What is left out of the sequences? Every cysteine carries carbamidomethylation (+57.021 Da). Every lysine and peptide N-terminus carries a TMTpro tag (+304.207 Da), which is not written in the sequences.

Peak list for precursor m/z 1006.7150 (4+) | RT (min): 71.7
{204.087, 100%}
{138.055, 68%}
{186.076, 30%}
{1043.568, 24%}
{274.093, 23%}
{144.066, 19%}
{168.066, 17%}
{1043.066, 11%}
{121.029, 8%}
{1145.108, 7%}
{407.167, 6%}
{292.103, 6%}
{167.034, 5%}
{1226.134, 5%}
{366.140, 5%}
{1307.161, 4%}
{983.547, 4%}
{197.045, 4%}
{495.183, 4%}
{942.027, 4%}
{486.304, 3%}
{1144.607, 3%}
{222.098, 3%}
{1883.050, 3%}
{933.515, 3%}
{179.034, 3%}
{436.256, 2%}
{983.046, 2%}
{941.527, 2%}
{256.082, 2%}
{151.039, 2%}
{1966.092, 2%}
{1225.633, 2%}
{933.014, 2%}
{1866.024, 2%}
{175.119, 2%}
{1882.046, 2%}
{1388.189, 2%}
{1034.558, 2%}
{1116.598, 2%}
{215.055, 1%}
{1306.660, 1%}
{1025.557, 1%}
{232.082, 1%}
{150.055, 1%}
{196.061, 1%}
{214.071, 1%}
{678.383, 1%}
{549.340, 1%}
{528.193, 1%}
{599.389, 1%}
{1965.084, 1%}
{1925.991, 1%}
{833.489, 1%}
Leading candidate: MIENGSLSFLPTLR, glycosylated (about 2142 Da of glycan, composition uncertain)
Probability correct: 90%
Precursor neutral mass: 4022.831 Da
Explained peaks: 175.119 y(1); 486.304 y(4); 599.389 y(5); 833.489 y(7); 436.256 b(1); 549.340 b(2); 678.383 b(3); 138.055 HexNAc fragment oxonium; 144.066 HexNAc fragment oxonium; 168.066 HexNAc-2H2O oxonium; 186.076 HexNAc-H2O oxonium; 204.087 HexNAc oxonium; 274.093 NeuAc-H2O oxonium; 292.103 NeuAc oxonium; 366.140 HexHexNAc oxonium; 528.193 Hex2HexNAc oxonium; 941.527 Y0(2+); 1043.066 Y1(2+); 1144.607 Y2(2+); 1225.633 Y3(2+); 1306.660 Y4(2+); 1882.046 Y0; 942.027 Y0(2+) iso1; 1043.568 Y1(2+) iso1; 1145.108 Y2(2+) iso1; 1226.134 Y3(2+) iso1; 1883.050 Y0 iso1

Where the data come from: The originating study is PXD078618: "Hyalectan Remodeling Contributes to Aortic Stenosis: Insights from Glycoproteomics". The sample was taken from Homo sapiens. Sample details: material: aortic valve leaflet; extract: guanidine HCl extract, glycopeptide enriched (HILIC-Z); multiplexed groups: control valve, noncalcified and calcified regions of diseased valve, pooled reference. Enzyme used for proteolysis: trypsin. These are HCD spectra acquired on Orbitrap Ascend.